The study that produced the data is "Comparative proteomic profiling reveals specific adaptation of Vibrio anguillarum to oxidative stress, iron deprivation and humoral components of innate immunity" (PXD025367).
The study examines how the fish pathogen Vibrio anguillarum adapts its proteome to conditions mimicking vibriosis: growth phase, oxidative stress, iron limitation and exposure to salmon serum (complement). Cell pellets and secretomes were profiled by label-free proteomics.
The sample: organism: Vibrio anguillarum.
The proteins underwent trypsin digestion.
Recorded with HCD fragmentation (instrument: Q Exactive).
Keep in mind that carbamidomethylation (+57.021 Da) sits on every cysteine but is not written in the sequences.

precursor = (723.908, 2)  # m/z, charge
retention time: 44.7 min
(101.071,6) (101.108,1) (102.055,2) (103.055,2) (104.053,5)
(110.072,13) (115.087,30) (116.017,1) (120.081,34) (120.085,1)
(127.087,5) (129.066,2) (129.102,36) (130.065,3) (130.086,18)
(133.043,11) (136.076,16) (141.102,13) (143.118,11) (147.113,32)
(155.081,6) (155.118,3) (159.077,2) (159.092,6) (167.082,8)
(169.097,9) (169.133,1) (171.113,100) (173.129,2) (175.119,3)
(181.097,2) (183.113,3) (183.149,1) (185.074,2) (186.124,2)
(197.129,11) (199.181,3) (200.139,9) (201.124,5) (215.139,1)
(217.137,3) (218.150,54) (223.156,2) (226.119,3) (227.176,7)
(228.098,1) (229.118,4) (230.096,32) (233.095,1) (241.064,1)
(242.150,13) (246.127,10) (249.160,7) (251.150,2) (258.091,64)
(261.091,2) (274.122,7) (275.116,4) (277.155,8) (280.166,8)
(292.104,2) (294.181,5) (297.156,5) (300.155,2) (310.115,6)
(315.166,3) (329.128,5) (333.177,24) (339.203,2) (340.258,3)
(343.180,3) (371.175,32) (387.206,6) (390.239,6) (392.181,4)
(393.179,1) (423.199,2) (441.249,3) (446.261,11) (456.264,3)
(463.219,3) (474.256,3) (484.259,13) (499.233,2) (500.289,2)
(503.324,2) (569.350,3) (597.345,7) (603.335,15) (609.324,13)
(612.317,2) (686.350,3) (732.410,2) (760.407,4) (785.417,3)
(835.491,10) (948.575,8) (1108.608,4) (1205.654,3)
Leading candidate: IGAPCLLLYIDAK (prob. 99%)
Elemental formula: C67H111N15O18S | Matched intensity: 56% | Precursor neutral mass: 1445.801 Da | Residues whose order the peaks leave open: I1-G2
Peak annotations: 101.11 [imm(K)]; 129.10 [y1-H2O]; 130.09 [y1-NH3]; 133.04 [imm(C(cam))]; 136.08 [imm(Y)]; 143.12 [a2]; 147.11 [y1]; 171.11 [b2]; 200.14 [y2-H2O]; 201.12 [y2-NH3]; 218.15 [y2]; 226.12 [internal GAP]; 242.15 [b3]; 300.16 [internal IDA]; 315.17 [y3-H2O]; 329.13 [internal APC]; 333.18 [y3]; 339.20 [b4]; 340.26 [internal LLL]; 371.18 [internal PCL]; 387.21 [internal CLL]; 390.24 [internal LLY]; 392.18 [internal YID]; 446.26 [y4]; 463.22 [internal YIDA]; 484.26 [internal PCLL]; 499.23 [b5]; 500.29 [internal CLLL]; 503.32 [internal LLLY]; 597.35 [internal PCLLL]; 603.34 [y10^2]; 609.32 [y5]; 612.32 [b6]; 760.41 [internal PCLLLY]; 835.49 [y7]; 948.58 [y8]; 1108.61 [y9]; 1205.65 [y10]